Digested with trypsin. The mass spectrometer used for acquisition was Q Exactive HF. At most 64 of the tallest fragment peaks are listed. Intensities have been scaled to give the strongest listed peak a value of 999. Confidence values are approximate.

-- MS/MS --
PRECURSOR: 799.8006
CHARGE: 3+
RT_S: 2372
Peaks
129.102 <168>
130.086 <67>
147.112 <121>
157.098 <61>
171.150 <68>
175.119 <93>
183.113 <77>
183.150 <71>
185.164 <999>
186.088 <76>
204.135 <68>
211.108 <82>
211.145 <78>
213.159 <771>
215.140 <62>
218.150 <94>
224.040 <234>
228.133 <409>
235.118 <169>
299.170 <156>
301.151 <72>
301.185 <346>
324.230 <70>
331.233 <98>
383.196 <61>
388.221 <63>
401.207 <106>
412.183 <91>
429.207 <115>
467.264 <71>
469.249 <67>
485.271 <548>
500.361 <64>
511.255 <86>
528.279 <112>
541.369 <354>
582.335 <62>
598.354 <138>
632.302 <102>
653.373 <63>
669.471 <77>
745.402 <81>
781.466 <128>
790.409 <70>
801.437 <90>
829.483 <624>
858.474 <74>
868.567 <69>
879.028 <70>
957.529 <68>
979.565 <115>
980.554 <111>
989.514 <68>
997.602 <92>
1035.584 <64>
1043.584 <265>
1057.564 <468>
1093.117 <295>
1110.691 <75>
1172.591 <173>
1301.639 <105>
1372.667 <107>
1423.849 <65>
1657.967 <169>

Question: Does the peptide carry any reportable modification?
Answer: No, none to report.

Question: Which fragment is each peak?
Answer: 147.112 y1, 218.150 y2, 331.233 y3, 541.369 y5, 669.471 y6, 868.567 y8, 997.602 y9, 1110.691 y10, 1423.849 y13, 1657.967 y15, 829.483 y15^2, 1043.584 y20^2, 1093.117 y21^2, 213.159 b2, 129.102 y1-18, 130.086 y1-17, 185.164 a2, 157.098 internal-VG, 183.150 internal-PI-28, 211.145 internal-PI, 235.118 internal-PH, 301.151 internal-SNV, 324.230 internal-PIL

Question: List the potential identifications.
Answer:
  LVVGASNVPHAEILEQAKPILAK (prob. 99%)
Probable second peptide in the scan: INAEDPNTFLPSPGK/2 at m/z 800.40, with 204.135 y2, 228.133 b2, 299.170 b3, 301.185 y3, 388.221 y4, 485.271 y5, 598.354 y6, 1057.564 y10, 1172.591 y11, 1301.639 y12, 1372.667 y13